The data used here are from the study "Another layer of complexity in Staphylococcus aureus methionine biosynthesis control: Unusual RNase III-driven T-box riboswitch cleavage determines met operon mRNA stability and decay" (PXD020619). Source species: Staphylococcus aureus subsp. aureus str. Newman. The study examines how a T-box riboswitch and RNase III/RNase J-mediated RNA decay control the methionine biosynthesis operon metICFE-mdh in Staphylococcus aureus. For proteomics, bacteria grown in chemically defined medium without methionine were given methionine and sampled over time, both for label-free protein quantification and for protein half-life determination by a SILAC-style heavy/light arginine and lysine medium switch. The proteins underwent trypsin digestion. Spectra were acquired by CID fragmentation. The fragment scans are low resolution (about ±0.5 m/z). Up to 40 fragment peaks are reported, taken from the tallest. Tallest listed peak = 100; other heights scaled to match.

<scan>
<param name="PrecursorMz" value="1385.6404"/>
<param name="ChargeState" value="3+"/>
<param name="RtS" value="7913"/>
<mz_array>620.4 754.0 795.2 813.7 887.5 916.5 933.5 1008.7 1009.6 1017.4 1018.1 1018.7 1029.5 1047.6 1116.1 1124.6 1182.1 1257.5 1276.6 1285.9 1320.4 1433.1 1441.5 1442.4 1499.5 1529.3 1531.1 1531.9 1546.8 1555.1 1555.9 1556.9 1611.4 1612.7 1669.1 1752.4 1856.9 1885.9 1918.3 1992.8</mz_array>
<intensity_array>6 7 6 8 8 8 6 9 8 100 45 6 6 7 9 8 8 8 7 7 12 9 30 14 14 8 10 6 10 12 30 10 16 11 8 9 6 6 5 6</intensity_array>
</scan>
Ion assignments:
887.5,y15 2+
916.5,b8-NH3
933.5,b8
1017.4,y17 2+
1029.5,b9-NH3
1124.6,y19 2+
1182.1,y20 2+
1257.5,b11-NH3
1441.5,y25 2+
1499.5,b13-H2O
1555.1,y27 2+
ID: SNIEC[Carbamidomethyl]DTLILDNESTSDTIPYNEVFN[Deamidated]DQISLEHEAK (very weak, 35%); else SNIEC[Carbamidomethyl]DTLILDNESTSDTIPYN[Deamidated]EVFNDQISLEHEAK (very weak, 20%); else SNIEC[Carbamidomethyl]DTLILDNESTSDTIPYNEVFNDQISLEHEAK picked at isotope +1 (very weak, 15%); else SNIEC[Carbamidomethyl]DTLILDNESTSDTIPYNEVFNDQ[Deamidated]ISLEHEAK (very weak, 10%)
Measured neutral mass: 4153.899 Da